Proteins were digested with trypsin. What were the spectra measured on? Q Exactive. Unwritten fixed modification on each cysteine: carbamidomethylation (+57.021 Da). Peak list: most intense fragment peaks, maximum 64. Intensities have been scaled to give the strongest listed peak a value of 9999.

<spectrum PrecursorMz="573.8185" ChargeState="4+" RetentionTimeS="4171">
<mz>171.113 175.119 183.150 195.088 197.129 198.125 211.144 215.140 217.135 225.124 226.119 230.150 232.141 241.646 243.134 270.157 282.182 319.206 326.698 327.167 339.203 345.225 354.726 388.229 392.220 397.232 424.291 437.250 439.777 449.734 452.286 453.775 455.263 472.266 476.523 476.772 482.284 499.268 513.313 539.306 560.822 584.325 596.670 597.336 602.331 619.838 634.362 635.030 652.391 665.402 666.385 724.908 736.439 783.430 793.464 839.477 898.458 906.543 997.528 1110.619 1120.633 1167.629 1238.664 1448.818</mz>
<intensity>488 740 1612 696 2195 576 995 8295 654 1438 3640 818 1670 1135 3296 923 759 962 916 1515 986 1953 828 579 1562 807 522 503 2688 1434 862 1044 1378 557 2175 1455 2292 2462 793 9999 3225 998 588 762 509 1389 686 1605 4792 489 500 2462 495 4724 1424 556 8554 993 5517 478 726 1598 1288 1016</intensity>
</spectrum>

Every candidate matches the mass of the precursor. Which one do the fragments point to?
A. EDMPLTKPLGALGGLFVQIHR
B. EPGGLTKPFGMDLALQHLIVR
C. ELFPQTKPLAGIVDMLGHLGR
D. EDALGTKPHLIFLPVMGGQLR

C: ELFPQTKPLAGIVDMLGHLGR. In terms of matched b and y ions, the counts are 4 for A, 3 for B, 25 for C and 1 for D.

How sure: secure, 99%
Marked peaks: 171.113 = internal GI, 175.119 = y1+, 183.150 = internal PL-CO, 195.088 = internal GH, 198.125 = internal PQ-CO, 211.144 = internal PL, 215.140 = a2+, 225.124 = b2-H2O+, 226.119 = internal PQ, 230.150 = internal TK, 232.141 = y2+, 241.646 = y4++, 243.134 = b2+, 270.157 = y5++, 282.182 = internal PLA, 326.698 = y6++, 327.167 = internal PQT, 339.203 = internal PLAG, 345.225 = y3+, 392.220 = y7++, 449.734 = y8++, 452.286 = internal PLAGI, 455.263 = internal PQTK, 476.523 = y18++++, 476.772 = y18++++ isotope, 482.284 = y4+, 499.268 = y9++, 539.306 = y5+, 584.325 = y11++, 619.838 = y12++, 635.030 = y18+++, 652.391 = y6+, 665.402 = internal PQTKPL, 724.908 = y14++, 783.430 = y7+, 839.477 = y16++, 898.458 = y8+, 997.528 = y9+, 1110.619 = y10+, 1167.629 = y11+, 1238.664 = y12+, 1448.818 = y14+